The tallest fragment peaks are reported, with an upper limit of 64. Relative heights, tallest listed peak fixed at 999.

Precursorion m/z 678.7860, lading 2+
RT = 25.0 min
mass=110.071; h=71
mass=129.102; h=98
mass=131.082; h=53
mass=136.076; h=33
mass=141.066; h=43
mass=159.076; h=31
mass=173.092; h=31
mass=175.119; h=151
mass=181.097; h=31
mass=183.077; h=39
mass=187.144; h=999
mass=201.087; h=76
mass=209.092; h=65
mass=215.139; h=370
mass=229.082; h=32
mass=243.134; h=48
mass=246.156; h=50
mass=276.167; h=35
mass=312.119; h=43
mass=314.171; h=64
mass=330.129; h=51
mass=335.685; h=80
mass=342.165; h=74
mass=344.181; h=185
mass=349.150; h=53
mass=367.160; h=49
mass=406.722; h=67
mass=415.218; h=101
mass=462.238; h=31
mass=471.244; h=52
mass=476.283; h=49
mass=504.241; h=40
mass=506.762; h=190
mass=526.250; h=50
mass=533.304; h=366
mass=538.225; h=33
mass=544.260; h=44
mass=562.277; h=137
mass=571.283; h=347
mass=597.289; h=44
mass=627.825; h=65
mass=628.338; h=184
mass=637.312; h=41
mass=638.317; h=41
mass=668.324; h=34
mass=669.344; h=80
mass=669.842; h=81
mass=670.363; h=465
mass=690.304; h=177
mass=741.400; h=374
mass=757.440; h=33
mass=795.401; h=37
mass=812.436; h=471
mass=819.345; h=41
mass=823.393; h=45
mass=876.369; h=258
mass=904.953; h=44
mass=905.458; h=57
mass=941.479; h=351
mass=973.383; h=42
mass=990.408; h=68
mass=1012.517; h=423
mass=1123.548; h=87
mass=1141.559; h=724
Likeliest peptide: (pyro)-QPGTNGEGEEEAR
P(correct): 0.90
Mods: cyclisation to pyroglutamate on the N-terminus
Calculated monoisotopic mass: 1355.5590 Da
Error: -1.1 ppm
Explained intensity: 12%
Backbone bonds with an ion: 8 of 12
Residues the ladder does not order: Q1-P2, G3-T4, G8-E9
Interpreted peaks:
mass=110.071; h=71; annotation=n/a
mass=129.102; h=98; annotation=n/a
mass=131.082; h=53; annotation=n/a
mass=136.076; h=33; annotation=n/a
mass=141.066; h=43; annotation=n/a
mass=159.076; h=31; annotation=n/a
mass=173.092; h=31; annotation=n/a
mass=175.119; h=151; annotation=y(1)
mass=181.097; h=31; annotation=a(2)
mass=183.077; h=39; annotation=n/a
mass=187.144; h=999; annotation=n/a
mass=201.087; h=76; annotation=n/a
mass=209.092; h=65; annotation=b(2)
mass=215.139; h=370; annotation=n/a
mass=229.082; h=32; annotation=n/a
mass=243.134; h=48; annotation=n/a
mass=246.156; h=50; annotation=y(2)
mass=276.167; h=35; annotation=n/a
mass=312.119; h=43; annotation=n/a
mass=314.171; h=64; annotation=n/a
mass=330.129; h=51; annotation=n/a
mass=335.685; h=80; annotation=n/a
mass=342.165; h=74; annotation=n/a
mass=344.181; h=185; annotation=n/a
mass=349.150; h=53; annotation=b(4)-H2O
mass=367.160; h=49; annotation=b(4)
mass=406.722; h=67; annotation=n/a
mass=415.218; h=101; annotation=n/a
mass=462.238; h=31; annotation=n/a
mass=471.244; h=52; annotation=n/a
mass=476.283; h=49; annotation=n/a
mass=504.241; h=40; annotation=y(4)
mass=506.762; h=190; annotation=n/a
mass=526.250; h=50; annotation=n/a
mass=533.304; h=366; annotation=n/a
mass=538.225; h=33; annotation=b(6)
mass=544.260; h=44; annotation=n/a
mass=562.277; h=137; annotation=n/a
mass=571.283; h=347; annotation=n/a
mass=597.289; h=44; annotation=n/a
mass=627.825; h=65; annotation=n/a
mass=628.338; h=184; annotation=n/a
mass=637.312; h=41; annotation=n/a
mass=638.317; h=41; annotation=n/a
mass=668.324; h=34; annotation=n/a
mass=669.344; h=80; annotation=n/a
mass=669.842; h=81; annotation=n/a
mass=670.363; h=465; annotation=n/a
mass=690.304; h=177; annotation=y(6)
mass=741.400; h=374; annotation=n/a
mass=757.440; h=33; annotation=n/a
mass=795.401; h=37; annotation=n/a
mass=812.436; h=471; annotation=n/a
mass=819.345; h=41; annotation=y(7)
mass=823.393; h=45; annotation=n/a
mass=876.369; h=258; annotation=y(8)
mass=904.953; h=44; annotation=n/a
mass=905.458; h=57; annotation=n/a
mass=941.479; h=351; annotation=n/a
mass=973.383; h=42; annotation=y(9)-NH3
mass=990.408; h=68; annotation=y(9)
mass=1012.517; h=423; annotation=n/a
mass=1123.548; h=87; annotation=n/a
mass=1141.559; h=724; annotation=n/a
Looks chimeric with: TIEAEAAHGTVTR/2 at m/z 678.35, with b(2) 215.139, y(2) 276.167, b(3) 344.181, b(4) 415.218, y(4) 476.283, y(5) 533.304, b(5) 544.260, y(6) 670.363, y(7) 741.400, y(8) 812.436, b(8) 823.393, y(9) 941.479, y(10) 1012.517, y(11) 1141.559

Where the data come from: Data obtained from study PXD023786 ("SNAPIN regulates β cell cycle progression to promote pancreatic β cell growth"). The sample was obtained from Mus musculus. Experimental condition: strain: Min6; material: pancreatic beta cell line cells; treatment: anti-Flag pull-down; extract: Flag immunoprecipitation eluate. Peptides were generated by digestion with trypsin. Spectra were recorded on Orbitrap Fusion Lumos using HCD fragmentation.